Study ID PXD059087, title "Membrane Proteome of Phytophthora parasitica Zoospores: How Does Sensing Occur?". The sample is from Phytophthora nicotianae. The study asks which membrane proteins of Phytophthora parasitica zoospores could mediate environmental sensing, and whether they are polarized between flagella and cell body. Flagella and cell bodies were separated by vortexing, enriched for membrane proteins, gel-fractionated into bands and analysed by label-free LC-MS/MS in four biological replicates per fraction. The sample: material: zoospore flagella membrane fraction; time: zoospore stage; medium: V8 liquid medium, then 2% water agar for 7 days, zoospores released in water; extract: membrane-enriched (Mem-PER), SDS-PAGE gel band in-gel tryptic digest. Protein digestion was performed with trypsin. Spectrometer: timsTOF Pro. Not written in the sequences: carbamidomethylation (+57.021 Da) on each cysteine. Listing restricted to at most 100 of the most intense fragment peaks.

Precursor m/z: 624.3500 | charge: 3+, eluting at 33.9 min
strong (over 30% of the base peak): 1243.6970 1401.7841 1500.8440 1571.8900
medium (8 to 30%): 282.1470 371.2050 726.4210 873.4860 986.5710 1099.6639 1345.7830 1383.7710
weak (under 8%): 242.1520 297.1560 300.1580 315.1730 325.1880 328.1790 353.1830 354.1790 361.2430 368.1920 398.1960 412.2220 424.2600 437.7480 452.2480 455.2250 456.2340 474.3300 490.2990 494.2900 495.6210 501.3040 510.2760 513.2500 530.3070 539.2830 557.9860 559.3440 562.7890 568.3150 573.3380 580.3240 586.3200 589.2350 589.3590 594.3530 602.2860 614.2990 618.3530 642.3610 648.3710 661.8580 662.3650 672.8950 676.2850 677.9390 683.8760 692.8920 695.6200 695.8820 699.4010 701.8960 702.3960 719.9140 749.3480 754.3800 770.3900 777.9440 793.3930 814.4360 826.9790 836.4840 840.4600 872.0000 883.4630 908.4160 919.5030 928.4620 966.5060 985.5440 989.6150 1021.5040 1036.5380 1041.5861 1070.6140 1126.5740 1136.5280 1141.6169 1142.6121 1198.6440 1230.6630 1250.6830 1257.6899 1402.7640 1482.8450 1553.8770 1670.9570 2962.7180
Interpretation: EAVAVGTGSLIFHDITLK (confidence 99%)
Mods: none; Calculated mass: 1870.0200 Da; Intensity explained: 67%; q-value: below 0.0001; Neutral mass: 1870.028 Da
Ion assignments: 242.1520 (int. AVA), 282.1470 (b3-H2O), 300.1580 (b3), 353.1830 (b4-H2O), 361.2430 (y3), 452.2480 (b5-H2O), 474.3300 (y4), 513.2500 (int. IFHD), 589.3590 (y5), 618.3530 (precursor-H2O^3), 672.8950 (y12^2), 692.8920 (y13-NH3^2), 726.4210 (y6), 754.3800 (b9-H2O), 777.9440 (y15-NH3^2), 826.9790 (y16-H2O^2), 873.4860 (y7), 986.5710 (y8), 1099.6639 (y9), 1243.6970 (y11), 1383.7710 (y13-H2O), 1401.7841 (y13), 1482.8450 (y14-H2O), 1500.8440 (y14), 1553.8770 (y15-H2O), 1571.8900 (y15), 1670.9570 (y16)